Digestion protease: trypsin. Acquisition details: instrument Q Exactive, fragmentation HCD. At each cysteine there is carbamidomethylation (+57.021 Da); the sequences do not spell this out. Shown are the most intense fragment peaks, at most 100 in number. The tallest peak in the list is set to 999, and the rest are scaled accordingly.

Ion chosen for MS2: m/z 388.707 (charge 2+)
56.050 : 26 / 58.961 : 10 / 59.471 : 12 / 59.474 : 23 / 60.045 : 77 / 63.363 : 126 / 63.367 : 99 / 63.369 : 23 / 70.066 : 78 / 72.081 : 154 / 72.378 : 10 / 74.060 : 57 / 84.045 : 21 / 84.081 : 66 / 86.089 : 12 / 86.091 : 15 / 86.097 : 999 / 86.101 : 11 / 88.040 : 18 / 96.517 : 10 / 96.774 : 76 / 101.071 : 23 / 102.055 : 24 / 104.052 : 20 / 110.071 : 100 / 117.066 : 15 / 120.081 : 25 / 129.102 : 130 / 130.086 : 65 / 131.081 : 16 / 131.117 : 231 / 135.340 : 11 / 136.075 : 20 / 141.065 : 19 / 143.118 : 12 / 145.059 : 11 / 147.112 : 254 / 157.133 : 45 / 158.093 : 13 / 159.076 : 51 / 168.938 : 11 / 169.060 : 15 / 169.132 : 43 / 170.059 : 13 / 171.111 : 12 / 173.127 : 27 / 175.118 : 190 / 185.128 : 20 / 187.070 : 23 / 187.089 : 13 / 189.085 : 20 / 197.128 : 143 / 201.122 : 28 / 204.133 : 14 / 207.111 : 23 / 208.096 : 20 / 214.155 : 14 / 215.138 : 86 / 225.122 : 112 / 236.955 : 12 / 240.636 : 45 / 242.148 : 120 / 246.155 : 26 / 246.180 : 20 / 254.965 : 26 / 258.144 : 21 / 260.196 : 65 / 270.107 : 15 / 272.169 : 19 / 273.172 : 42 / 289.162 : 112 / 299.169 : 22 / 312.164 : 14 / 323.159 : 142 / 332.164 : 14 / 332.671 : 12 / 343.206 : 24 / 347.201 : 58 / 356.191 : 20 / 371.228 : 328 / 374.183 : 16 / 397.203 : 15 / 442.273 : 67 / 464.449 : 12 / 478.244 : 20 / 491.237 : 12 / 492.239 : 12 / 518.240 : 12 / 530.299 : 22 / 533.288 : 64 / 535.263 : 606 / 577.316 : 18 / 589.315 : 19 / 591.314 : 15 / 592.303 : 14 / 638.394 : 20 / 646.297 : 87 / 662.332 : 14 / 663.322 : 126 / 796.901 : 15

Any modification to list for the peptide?
No, none to report.

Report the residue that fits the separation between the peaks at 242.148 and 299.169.
A residue mass of 57.021, that of glycine (G), matches the observed gap of 57.021.

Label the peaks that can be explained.
175.118: y1 +R, 246.155: y2 +A, 347.201: y3 +T, 478.244: y4 +M, 535.263: y5 +G, 663.322: y6 +Q, 332.164: y6^2+, 242.148: b2 +LQ, 299.169: b3 +G, 158.093: y1-NH3, 518.240: y5-NH3, 646.297: y6-NH3, 323.159: y6-H2O^2+, 225.122: b2-NH3, 214.155: a2, 74.060: imm(T), 84.045: imm(Q-NH3), 86.097: imm(L/I), 101.071: imm(Q), 104.052: imm(M)

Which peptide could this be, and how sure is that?
LQGMTAR (prob. 0.99)

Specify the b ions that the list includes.
b2 and b3.